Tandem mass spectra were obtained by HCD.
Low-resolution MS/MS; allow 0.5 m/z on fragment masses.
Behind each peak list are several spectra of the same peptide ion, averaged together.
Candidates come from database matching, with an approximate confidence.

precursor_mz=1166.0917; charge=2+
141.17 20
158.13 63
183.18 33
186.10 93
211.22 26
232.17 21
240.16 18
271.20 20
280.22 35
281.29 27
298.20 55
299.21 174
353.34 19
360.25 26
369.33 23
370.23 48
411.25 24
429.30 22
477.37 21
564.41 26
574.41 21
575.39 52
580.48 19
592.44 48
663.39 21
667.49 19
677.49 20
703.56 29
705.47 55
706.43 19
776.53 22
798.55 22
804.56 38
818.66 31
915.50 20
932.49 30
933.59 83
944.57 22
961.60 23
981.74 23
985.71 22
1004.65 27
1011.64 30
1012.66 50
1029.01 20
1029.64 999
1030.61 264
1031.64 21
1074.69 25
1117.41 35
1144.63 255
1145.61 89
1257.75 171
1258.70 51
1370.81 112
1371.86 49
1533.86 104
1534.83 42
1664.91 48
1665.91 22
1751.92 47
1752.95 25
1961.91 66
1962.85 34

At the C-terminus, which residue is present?
Arginine, i.e. R.

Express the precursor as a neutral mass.
2330.169 Da; that is (m/z − 1.00728) times 2.

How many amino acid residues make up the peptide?
It has 21 residues.

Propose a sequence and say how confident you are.
1. NAIAPLSMYLLDPQTQSQQGR (high)

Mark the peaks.
y2 at 232.17 | y3 at 360.25 | y5 at 575.39 | y6 at 703.56 | y7 at 804.56 | y8 at 932.49 | y9 at 1029.64 | y10 at 1144.63 | y11 at 1257.75 | y12 at 1370.81 | y13 at 1533.86 | y14 at 1664.91 | y15 at 1751.92 | y17 at 1961.91 | y17++ at 981.74 | b2 at 186.10 | b3 at 299.21 | b4 at 370.23 | b6 at 580.48 | b7 at 667.49 | b8 at 798.55 | b9 at 961.60 | b10 at 1074.69 | y8-NH3 at 915.50 | y9-H2O at 1011.64 | y9-NH3 at 1012.66 | b4-NH3 at 353.34 | b9-NH3 at 944.57 | a3 at 271.20 | a9 at 933.59 | y9 13C at 1030.61 | y10 13C at 1145.61 | y11 13C at 1258.70 | y13 13C at 1534.83 | y14 13C at 1665.91 | y15 13C at 1752.95 | y17 13C at 1962.85

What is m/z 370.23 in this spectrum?
Ion: b4. m/z: 370.23. Corresponds to the first 4 residues (NAIA), charge 1+.

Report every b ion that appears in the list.
b2, b3, b4, b6, b7, b8, b9 and b10.

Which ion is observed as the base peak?
m/z 1029.64 is y9: the last 9 residues (PQTQSQQGR), charge 1+.

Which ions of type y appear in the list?
y2, y3, y5, y6, y7, y8, y9, y10, y11, y12, y13, y14, y15 and y17.